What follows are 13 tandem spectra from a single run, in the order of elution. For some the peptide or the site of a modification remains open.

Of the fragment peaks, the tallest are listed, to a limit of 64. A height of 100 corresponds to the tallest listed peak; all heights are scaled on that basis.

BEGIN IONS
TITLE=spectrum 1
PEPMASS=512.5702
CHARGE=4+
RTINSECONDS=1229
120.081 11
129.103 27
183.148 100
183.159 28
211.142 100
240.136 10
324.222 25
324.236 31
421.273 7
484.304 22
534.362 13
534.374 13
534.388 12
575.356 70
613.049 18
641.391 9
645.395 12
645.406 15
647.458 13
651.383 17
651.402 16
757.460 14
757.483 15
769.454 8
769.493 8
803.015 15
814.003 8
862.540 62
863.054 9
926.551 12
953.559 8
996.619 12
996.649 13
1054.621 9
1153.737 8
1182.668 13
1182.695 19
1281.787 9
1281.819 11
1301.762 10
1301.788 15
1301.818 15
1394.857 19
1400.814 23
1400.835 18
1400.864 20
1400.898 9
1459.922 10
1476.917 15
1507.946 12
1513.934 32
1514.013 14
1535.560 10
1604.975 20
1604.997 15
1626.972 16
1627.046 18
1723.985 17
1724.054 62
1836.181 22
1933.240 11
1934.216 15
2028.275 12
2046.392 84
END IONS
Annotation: 1301.762 y10, 651.383 y10 2+, 1400.835 y11, 1513.934 y12, 757.460 y12 2+, 1626.972 y13, 814.003 y13 2+, 1724.054 y14, 862.540 y14 2+, 575.356 y14 3+, 613.049 y15 3+, 1934.216 y16, 645.406 y16 3+, 484.304 y16 4+, 211.142 b2, 324.222 b3, 421.273 b4, 534.362 b5, 647.458 b6, 183.148 a2, 863.054 y14 2+ isotope
Best candidate: LPIPLIVWVKRKEVQKT, probable, 90%
Chemical formula: C98H167N25O22
Intensity explained: 48%
Cleavages seen: 7 of 16
Measured neutral mass: 2046.252 Da

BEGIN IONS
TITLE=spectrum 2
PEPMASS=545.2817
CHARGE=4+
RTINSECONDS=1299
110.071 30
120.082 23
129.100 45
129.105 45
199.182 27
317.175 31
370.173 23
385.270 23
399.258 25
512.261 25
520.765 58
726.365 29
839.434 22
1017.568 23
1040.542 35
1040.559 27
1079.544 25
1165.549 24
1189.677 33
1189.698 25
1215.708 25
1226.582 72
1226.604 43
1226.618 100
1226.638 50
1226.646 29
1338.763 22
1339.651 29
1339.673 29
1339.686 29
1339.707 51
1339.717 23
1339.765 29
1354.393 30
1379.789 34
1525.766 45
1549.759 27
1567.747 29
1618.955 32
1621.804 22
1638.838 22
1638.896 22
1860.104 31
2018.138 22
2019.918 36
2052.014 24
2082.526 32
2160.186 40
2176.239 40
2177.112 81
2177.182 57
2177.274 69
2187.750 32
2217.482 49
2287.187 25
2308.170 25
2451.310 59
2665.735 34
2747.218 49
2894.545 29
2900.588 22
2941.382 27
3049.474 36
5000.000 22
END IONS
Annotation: 1040.542 y9, 520.765 y9 2+, 1226.618 y10, 1339.707 y11, 1525.766 y12, 1638.838 y13, 370.173 b4, 839.434 b8, 512.261 y9-NH3 2+, 1621.804 y13-NH3, 110.071 imm(H)
Best candidate: SPNAAVLWLWSSHNRVNAR, probable, 90%
Chemical formula: C97H148N32O26
Intensity explained: 19%
Cleavages seen: 6 of 18
Measured neutral mass: 2177.098 Da

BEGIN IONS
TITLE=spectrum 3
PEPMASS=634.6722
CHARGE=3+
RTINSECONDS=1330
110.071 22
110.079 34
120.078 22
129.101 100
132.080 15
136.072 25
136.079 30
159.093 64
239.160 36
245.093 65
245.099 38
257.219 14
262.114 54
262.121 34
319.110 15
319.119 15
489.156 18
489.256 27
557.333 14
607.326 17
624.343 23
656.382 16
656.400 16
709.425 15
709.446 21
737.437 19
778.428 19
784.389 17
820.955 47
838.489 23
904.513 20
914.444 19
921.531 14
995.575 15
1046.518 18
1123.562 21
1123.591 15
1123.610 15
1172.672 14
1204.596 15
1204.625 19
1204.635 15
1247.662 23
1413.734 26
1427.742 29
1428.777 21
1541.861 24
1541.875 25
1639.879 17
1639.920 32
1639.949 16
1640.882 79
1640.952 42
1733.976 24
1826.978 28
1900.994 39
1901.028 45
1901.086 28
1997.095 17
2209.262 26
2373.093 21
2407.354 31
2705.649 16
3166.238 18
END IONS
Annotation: 262.121 y2, 624.343 b5, 737.437 b6, 838.489 b7, 1428.777 b12, 1541.861 b13, 1640.882 b14, 820.955 b14 2+, 1826.978 b15, 1046.518 y9-H2O, 607.326 b5-NH3, 921.531 b8-CH4SO, 1123.591 b10-CH4SO, 709.446 a6, 159.093 imm(W)
Best candidate: IPREQLTM[Oxidation]SDKLLVWG, probable, 90%
Chemical formula: C85H140N22O25S
Intensity explained: 26%
Cleavages seen: 7 of 15
Measured neutral mass: 1900.995 Da

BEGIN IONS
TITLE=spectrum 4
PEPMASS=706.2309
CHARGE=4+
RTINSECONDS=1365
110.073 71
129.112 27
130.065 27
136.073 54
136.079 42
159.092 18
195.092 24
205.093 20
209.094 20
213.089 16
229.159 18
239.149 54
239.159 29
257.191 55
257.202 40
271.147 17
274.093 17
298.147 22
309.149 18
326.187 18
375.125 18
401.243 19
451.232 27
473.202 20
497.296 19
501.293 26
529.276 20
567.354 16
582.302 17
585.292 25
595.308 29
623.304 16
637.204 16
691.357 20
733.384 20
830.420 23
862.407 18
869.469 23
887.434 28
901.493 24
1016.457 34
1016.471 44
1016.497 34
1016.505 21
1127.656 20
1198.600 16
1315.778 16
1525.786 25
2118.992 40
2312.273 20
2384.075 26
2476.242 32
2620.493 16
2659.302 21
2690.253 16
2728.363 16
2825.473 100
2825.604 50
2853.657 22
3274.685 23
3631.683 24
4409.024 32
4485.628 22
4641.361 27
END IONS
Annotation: -
Best candidate: unidentified
Measured neutral mass: 2820.894 Da

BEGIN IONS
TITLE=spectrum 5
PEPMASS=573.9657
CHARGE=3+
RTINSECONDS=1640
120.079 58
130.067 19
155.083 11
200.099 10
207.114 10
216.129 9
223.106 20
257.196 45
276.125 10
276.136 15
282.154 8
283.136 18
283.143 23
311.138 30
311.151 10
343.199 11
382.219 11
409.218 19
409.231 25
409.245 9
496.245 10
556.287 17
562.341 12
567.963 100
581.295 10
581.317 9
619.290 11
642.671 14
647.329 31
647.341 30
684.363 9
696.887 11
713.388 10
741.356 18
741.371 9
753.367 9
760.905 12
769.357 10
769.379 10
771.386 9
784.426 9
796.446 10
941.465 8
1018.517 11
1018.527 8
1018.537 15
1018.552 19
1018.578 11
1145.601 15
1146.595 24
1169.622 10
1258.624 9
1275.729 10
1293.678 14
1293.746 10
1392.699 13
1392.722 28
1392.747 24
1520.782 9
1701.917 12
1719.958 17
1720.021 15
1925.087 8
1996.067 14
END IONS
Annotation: 223.106 y2, 713.388 y6, 784.426 y7, 1018.537 y9, 1146.595 y10, 1293.678 y11, 647.329 y11 2+, 1392.722 y12, 696.887 y12 2+, 1520.782 y14, 760.905 y14 2+, 796.446 y15 2+, 200.099 b2, 311.138 b4-NH3, 409.218 b5-H2O, 556.287 b6-H2O, 684.363 b7-H2O, 771.386 b8-H2O, 567.963 p-H2O 3+, 216.129 int. SK, 276.136 int. FQ, 120.079 imm(F)
Best candidate: QAGAVFQSFAKFSKFG, secure, 99%
Chemical formula: C82H118N20O21
Intensity explained: 45%
Cleavages seen: 9 of 15
Measured neutral mass: 1718.875 Da

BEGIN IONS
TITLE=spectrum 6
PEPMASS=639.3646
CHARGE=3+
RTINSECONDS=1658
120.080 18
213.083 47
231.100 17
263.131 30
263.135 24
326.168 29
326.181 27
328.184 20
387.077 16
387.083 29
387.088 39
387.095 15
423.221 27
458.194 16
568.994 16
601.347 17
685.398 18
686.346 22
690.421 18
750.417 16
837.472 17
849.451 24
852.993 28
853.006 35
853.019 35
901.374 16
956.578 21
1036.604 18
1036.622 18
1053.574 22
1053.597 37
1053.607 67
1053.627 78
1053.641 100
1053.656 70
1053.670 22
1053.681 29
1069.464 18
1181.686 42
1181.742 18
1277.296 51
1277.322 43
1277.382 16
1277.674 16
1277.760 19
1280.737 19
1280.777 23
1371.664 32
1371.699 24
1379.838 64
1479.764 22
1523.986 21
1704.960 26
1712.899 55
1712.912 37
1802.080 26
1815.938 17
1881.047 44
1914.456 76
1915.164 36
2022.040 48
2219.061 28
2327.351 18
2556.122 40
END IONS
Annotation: 956.578 y8, 1053.627 y9, 1181.686 y10, 1280.737 y11, 1379.838 y12, 690.421 y12 2+, 1704.960 y15, 852.993 y15 2+, 568.994 y15 3+, 1802.080 y16, 601.347 y16 3+, 1036.604 y9-NH3
Best candidate: NPPDIVVQPGHIRLYVV, probable, 90%
Chemical formula: C89H142N24O23
Intensity explained: 19%
Cleavages seen: 7 of 16
Measured neutral mass: 1915.072 Da

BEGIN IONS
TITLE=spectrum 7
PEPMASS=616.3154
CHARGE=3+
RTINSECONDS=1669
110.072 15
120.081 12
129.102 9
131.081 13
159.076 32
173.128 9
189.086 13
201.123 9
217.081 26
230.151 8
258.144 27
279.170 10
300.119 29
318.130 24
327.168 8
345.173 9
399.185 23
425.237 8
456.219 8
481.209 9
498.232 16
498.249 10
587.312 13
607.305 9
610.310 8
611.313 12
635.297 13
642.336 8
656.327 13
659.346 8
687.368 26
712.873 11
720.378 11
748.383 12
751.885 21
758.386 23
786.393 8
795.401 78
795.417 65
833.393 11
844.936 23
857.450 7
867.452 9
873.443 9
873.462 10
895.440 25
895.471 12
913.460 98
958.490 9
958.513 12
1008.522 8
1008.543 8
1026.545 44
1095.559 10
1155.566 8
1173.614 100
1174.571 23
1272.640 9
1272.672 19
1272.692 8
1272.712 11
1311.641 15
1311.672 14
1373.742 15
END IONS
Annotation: 279.170 y2, 913.460 y7, 1026.545 y8, 1173.614 y9, 587.312 y9 2+, 1272.672 y10, 1373.742 y11, 687.368 y11 2+, 751.885 y12 2+, 795.401 y13 2+, 844.936 y14 2+, 873.443 y15 2+, 159.076 b2, 258.144 b3, 345.173 b4, 895.440 y7-H2O, 1008.522 y8-H2O, 786.393 y13-H2O 2+, 327.168 b4-H2O, 456.219 b5-H2O, 656.327 b7-H2O, 131.081 a2, 230.151 a3, 610.310 p-H2O 3+, 173.128 int. TV-CO, 189.086 int. SE-CO, 201.123 int. TV, 217.081 int. SE, 300.119 int. SET-H2O, 318.130 int. SET, 498.232 int. PRED, 635.297 int. PREDH, 748.383 int. PREDHL, 110.072 imm(H), 120.081 imm(F)
Best candidate: TGVSETVFLPREDHLF, secure, 99%
Chemical formula: C84H127N21O26
Intensity explained: 68%
Cleavages seen: 10 of 15
Measured neutral mass: 1845.924 Da

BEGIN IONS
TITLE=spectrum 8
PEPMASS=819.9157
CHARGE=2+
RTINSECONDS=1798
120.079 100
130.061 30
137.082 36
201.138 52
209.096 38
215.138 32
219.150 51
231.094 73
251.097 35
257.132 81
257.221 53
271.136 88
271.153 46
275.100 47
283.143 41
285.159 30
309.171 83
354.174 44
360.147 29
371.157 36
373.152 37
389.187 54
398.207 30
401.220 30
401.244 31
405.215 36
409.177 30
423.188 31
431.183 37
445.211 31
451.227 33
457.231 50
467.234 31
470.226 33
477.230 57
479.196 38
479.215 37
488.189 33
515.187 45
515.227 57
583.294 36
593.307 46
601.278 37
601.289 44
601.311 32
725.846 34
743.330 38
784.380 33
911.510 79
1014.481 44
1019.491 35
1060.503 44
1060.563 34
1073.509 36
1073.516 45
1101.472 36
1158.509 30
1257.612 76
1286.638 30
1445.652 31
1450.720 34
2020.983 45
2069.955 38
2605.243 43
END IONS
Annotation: 231.094 b2, 360.147 b3, 488.189 b4, 601.278 b5, 1060.563 b9, 1450.720 b12, 725.846 b12 2+, 583.294 b5-H2O, 911.510 b8-H2O, 1286.638 b11-NH3, 120.079 imm(F)
Best candidate: TEEQLKTVMENFVA, probable, 90%
Chemical formula: C71H115N17O25S
Intensity explained: 19%
Cleavages seen: 6 of 13
Measured neutral mass: 1637.817 Da

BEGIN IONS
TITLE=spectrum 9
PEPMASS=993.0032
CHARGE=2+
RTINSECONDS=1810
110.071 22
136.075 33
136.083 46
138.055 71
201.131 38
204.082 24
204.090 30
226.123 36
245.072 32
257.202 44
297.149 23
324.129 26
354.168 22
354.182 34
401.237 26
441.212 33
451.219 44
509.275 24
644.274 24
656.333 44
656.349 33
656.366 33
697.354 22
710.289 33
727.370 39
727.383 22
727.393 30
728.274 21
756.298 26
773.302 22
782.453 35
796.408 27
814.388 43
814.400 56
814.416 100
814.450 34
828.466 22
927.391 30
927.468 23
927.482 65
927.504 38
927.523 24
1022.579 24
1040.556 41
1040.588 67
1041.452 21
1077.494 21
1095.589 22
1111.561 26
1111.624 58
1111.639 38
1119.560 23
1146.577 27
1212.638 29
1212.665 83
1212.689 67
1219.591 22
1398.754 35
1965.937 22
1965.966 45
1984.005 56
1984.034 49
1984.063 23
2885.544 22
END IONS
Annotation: 441.212 y4, 656.333 y6, 727.370 y7, 814.400 y8, 927.482 y9, 1040.588 y10, 1111.624 y11, 1212.665 y12, 1398.754 y13, 245.072 b2, 773.302 b6, 796.408 y8-H2O, 1022.579 y10-H2O, 756.298 b6-NH3, 927.391 b8-H2O, 1041.452 b9-NH3, 324.129 int. EGH, 110.071 imm(H)
Best candidate: EDLDNWTALISASKEGHV, secure, 99%
Chemical formula: C86H133N23O31
Intensity explained: 31%
Cleavages seen: 10 of 17
Measured neutral mass: 1983.992 Da

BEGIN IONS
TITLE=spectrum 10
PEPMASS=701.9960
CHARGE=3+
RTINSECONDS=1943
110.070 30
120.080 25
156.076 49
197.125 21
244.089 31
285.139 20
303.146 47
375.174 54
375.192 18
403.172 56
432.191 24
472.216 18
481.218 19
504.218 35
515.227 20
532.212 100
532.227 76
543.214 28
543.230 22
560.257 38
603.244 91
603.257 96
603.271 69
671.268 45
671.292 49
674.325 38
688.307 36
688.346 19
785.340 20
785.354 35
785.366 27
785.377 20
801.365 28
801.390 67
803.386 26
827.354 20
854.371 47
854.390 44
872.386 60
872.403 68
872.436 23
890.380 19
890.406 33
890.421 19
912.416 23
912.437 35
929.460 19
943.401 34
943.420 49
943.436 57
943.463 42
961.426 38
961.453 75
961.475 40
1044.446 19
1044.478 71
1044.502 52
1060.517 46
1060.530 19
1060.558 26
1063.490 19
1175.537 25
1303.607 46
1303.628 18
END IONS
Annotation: 156.076 y1, 303.146 y2, 432.191 y3, 560.257 y4, 688.307 y5, 801.390 y6, 929.460 y7, 1044.478 y8, 403.172 b4, 532.212 b5, 603.257 b6, 803.386 b8, 890.406 b9, 961.426 b10, 481.218 b10 2+, 1060.517 b11, 1175.537 b12, 1303.607 b13, 285.139 y2-H2O, 543.214 y4-NH3, 671.268 y5-NH3, 912.416 y7-NH3, 785.354 b8-H2O, 872.386 b9-H2O, 943.420 b10-H2O, 472.216 b10-H2O 2+, 375.174 a4, 504.218 a5, 244.089 int. DQ, 110.070 imm(H), 120.080 imm(F)
Best candidate: [Gln->pyro-Glu]-QPGHEAVTSAVDQLQQEFH, secure, 99%
Chemical formula: C91H134N26O32
Intensity explained: 52%
Cleavages seen: 14 of 18
Measured neutral mass: 2102.966 Da

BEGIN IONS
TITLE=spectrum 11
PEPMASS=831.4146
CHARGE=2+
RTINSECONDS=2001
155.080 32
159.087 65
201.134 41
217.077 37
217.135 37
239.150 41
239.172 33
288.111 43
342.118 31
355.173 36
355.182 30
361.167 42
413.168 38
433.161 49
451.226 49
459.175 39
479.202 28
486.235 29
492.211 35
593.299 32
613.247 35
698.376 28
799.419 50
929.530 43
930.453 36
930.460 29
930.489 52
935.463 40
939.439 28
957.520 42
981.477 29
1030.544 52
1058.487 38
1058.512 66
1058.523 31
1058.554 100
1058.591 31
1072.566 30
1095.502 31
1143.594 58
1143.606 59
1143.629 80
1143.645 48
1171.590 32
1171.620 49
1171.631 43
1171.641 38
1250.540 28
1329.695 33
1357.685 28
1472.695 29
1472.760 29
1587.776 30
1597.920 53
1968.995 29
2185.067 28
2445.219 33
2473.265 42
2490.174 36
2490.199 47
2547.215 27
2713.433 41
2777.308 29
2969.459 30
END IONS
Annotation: 486.235 b4, 698.376 b6, 799.419 b7, 930.460 b8, 1058.523 b9, 1171.620 b10, 1357.685 b11, 1472.695 b12, 1143.606 a10, 1329.695 a11
Best candidate: VDDRLVTMQIWDTA-[Amidated], probable, 90%
Chemical formula: C72H116N20O23S
Intensity explained: 14%
Cleavages seen: 8 of 13
Measured neutral mass: 1660.815 Da

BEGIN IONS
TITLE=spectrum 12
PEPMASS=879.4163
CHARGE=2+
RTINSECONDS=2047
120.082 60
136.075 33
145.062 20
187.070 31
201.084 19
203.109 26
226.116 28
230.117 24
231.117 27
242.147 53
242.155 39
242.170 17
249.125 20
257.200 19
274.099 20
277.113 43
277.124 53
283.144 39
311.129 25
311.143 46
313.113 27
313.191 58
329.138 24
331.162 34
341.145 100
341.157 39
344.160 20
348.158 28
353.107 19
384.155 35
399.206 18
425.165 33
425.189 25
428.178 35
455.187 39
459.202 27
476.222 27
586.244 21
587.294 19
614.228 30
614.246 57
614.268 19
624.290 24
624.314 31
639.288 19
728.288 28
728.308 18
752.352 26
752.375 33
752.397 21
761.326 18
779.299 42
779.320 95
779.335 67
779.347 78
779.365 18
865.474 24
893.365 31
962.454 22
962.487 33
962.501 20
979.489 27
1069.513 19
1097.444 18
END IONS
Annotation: 779.320 y7, 893.365 y8, 242.147 b2, 313.191 b3, 752.352 b6, 865.474 b7, 979.489 b8, 277.113 y2-H2O, 761.326 y7-H2O, 425.189 b4-NH3, 962.454 b8-NH3, 274.099 int. SGE, 341.145 int. PDQ, 348.158 int. AEF, 428.178 int. PDQS, 455.187 int. NPDQ, 476.222 int. QAEF, 614.246 int. PDQSGE, 120.082 imm(F), 136.075 imm(Y)
Best candidate: IQAEFYLNPDQSGEF, probable, 90%
Chemical formula: C80H112N18O27
Intensity explained: 39%
Cleavages seen: 5 of 14
Measured neutral mass: 1756.818 Da

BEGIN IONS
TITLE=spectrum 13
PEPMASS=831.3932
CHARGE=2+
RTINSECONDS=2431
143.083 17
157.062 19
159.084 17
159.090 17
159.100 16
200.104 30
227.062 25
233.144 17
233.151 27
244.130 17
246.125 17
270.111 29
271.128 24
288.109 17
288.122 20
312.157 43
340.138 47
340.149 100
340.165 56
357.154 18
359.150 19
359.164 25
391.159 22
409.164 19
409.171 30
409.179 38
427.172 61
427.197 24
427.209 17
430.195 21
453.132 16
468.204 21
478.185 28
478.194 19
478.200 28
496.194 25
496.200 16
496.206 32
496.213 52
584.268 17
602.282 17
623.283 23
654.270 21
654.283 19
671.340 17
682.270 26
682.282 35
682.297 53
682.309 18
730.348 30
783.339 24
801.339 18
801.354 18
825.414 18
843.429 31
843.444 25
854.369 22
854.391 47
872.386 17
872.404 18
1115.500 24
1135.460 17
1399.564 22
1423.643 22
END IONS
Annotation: -
Best candidate: none found
Measured neutral mass: 1660.772 Da

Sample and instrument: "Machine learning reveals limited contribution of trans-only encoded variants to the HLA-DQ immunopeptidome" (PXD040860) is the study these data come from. Sample origin: Homo sapiens. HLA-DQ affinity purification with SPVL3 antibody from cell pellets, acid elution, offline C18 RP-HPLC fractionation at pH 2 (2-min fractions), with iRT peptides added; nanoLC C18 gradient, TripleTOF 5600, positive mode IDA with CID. Sample conditions: run type: fraction series; strain: IHW09060; material: HLA-homozygous B lymphoblastoid cells; medium: RPMI with 15% fetal bovine serum and sodium pyruvate; extract: HLA-DQ-bound peptides (SPVL3 antibody affinity eluate); fraction: RP-HPLC fraction 24. No protease was added before measurement. Source instrument: TripleTOF 5600.